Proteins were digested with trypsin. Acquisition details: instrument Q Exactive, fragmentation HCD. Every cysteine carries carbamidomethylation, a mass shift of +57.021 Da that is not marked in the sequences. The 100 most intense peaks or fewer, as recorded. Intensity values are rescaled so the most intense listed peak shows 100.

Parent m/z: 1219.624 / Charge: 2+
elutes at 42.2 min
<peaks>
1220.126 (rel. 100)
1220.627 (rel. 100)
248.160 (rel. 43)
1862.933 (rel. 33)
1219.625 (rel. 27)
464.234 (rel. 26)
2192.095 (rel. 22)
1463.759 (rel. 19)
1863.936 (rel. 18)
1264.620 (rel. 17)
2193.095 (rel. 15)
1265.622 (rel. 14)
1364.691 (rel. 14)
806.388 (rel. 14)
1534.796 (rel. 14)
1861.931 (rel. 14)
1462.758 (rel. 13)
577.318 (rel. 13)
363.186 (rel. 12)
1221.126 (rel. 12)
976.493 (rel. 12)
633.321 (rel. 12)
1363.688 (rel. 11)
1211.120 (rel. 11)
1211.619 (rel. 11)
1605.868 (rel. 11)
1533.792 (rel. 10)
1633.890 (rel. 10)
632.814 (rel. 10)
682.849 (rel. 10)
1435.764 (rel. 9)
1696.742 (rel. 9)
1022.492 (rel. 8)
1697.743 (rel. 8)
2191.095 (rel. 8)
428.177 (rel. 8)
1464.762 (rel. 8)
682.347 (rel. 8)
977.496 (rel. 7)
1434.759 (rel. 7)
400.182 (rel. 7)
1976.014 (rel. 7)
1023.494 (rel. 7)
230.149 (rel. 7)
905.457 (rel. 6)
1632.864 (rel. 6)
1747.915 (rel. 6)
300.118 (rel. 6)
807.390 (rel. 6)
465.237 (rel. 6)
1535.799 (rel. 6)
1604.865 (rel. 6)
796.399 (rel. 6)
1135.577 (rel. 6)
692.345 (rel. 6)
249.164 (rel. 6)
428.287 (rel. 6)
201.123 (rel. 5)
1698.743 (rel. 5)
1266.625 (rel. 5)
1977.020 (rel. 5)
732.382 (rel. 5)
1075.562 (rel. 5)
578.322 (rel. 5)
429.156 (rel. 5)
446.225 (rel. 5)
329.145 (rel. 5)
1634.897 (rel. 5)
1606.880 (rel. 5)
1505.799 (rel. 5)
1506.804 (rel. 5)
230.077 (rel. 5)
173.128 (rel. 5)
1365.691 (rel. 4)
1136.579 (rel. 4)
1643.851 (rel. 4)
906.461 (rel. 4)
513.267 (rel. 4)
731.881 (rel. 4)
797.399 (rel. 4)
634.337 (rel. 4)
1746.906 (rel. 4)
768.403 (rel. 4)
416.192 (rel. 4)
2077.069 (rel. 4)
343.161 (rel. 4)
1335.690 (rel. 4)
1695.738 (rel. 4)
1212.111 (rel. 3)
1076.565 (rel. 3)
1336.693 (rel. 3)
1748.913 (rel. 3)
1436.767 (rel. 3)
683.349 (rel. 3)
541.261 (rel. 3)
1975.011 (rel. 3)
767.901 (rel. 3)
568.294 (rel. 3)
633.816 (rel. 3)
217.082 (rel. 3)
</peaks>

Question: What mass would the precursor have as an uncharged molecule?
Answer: The calculation (m/z − 1.00728) × 2 returns 2437.233 Da.

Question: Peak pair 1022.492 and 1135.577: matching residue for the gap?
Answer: The interval measures 113.085 and matches leucine or isoleucine (L/I), residue mass 113.084.

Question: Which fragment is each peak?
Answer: 248.160 -> y2; 363.186 -> y3; 464.234 -> y4; 577.318 -> y5; 692.345 -> y6; 806.388 -> y7; 905.457 -> y8; 976.493 -> y9; 1075.562 -> y10; 201.123 -> b2; 796.399 -> b6; 1022.492 -> b8; 1135.577 -> b9; 1264.620 -> b10; 632.814 -> b10++; 1363.688 -> b11; 682.347 -> b11++; 1462.758 -> b12; 731.881 -> b12++; 1533.792 -> b13; 1632.864 -> b14; 1746.906 -> b15; 1861.931 -> b16; 1975.011 -> b17; 2191.095 -> b19; 230.149 -> y2-H2O; 446.225 -> y4-H2O; 173.128 -> a2; 768.403 -> a6; 1335.690 -> a11; 1434.759 -> a12; 1505.799 -> a13; 1604.865 -> a14; 1211.120 -> p-NH3++; 1219.625 -> p++; 217.082 -> int. TD; 230.077 -> int. ND; 329.145 -> int. VND; 343.161 -> int. NDI; 400.182 -> int. AVND; 568.294 -> int. PEIEV; 249.164 -> y2 isotope; 465.237 -> y4 isotope; 578.322 -> y5 isotope; 633.321 -> b10++ isotope; 682.849 -> b11++ isotope; 683.349 -> b11++ 2nd isotope; 732.382 -> b12++ isotope; 797.399 -> b6 isotope; 807.390 -> y7 isotope; 906.461 -> y8 isotope; 977.496 -> y9 isotope; 1023.494 -> b8 isotope; 1076.565 -> y10 isotope; 1136.579 -> b9 isotope; 1211.619 -> p-NH3++ isotope; 1212.111 -> p-NH3++ 2nd isotope; 1265.622 -> b10 isotope; 1266.625 -> b10 2nd isotope; 1336.693 -> a11 isotope; 1364.691 -> b11 isotope; 1365.691 -> b11 2nd isotope; 1435.764 -> a12 isotope; 1436.767 -> a12 2nd isotope; 1463.759 -> b12 isotope; 1464.762 -> b12 2nd isotope; 1506.804 -> a13 isotope; 1534.796 -> b13 isotope; 1535.799 -> b13 2nd isotope; 1605.868 -> a14 isotope; 1606.880 -> a14 2nd isotope; 1747.915 -> b15 isotope; 1748.913 -> b15 2nd isotope; 1976.014 -> b17 isotope; 1977.020 -> b17 2nd isotope

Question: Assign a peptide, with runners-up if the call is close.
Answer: SLFERYPEIEVVAVNDITDTK
Estimated confidence: 99%
Other candidates: n/a

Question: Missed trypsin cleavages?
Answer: The missed-cleavage count is 1, with no cut after R5.

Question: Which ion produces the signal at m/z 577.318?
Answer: m/z 577.318: y5, the last 5 residues (ITDTK), charge 1+.

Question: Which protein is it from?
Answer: Glyceraldehyde-3-phosphate dehydrogenase (gap, B5Y8H9, Coprothermobacter proteolyticus), residues 19 to 39.

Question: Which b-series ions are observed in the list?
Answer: b2, b6, b8, b9, b10, b11, b12, b13, b14, b15, b16, b17 and b19.